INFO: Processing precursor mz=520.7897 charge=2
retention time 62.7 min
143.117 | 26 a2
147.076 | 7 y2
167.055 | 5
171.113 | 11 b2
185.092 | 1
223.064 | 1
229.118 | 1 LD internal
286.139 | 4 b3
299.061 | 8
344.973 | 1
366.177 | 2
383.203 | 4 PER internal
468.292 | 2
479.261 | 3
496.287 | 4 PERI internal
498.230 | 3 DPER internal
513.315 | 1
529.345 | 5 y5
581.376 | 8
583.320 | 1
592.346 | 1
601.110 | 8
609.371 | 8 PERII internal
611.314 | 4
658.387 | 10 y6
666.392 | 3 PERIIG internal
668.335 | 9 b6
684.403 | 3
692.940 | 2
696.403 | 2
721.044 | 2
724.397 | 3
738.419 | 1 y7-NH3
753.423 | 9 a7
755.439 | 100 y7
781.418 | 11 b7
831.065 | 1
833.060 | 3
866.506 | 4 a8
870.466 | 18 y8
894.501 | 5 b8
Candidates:
1. GLDPERIIGA (prob. 0.99)
PTMs: none | Error: -1.3 ppm | Matched intensity: 79% | Protein match: Chromobox protein homolog 3 (CBX3, Q13185) | Protein's organism: Homo sapiens | Residues the ladder does not order: G1-L2, G9-A10

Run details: The sample analysed here came from Homo sapiens. Recorded for this sample: run type: fraction series; strain: SK-N-MC expressing HLA-A*02:01; material: cells; health: Ewing sarcoma; treatment: untreated; extract: HLA class I peptides (bb7.2 immunoprecipitation); fraction: 10. Sample preparation did not include digestion with a protease. Instrument: Orbitrap Fusion.